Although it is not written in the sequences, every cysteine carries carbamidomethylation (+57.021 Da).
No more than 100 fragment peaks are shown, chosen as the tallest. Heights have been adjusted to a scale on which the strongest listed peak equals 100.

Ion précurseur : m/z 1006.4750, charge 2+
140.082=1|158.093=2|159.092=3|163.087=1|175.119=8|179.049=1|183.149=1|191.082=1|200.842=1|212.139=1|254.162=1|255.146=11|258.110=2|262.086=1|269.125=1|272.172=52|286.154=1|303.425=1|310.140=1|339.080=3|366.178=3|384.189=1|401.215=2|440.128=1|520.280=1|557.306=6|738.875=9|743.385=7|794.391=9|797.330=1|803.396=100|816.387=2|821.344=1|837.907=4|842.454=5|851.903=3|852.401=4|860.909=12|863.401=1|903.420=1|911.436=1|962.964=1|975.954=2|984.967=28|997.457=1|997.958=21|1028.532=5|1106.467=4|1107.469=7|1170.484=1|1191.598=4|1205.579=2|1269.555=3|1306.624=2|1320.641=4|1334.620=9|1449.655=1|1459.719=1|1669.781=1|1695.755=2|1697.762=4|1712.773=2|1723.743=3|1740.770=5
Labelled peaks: 158.093 y1-NH3, 159.092 Imm-W, 175.119 y1, 254.162 y2-H2O, 255.146 y2-NH3, 272.172 y2, 286.154 int. RE, 384.189 y3-NH3, 401.215 y3, 557.306 y5, 738.875 y11++, 743.385 y6, 816.387 y12-H2O++, 821.344 b6, 842.454 y7, 997.457 prec-H2O++, 997.958 prec-NH3++, 1028.532 y8, 1170.484 b8, 1191.598 y9, 1269.555 b9, 1320.641 y10, 1459.719 y11-NH3, 1712.773 a13, 1723.743 b13-NH3, 1740.770 b13
Peptide call: FTNE(co2)REYWVWGVEPR (prob. 80%); or none of these (prob. 20%)
Precursor neutral mass: 2010.935 Da

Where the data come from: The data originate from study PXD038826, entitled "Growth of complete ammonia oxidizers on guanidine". The specimen is from Candidatus Nitrospira inopinata. Protease for the digest: trypsin. Fragmentation by HCD; spectra measured on Q Exactive HF.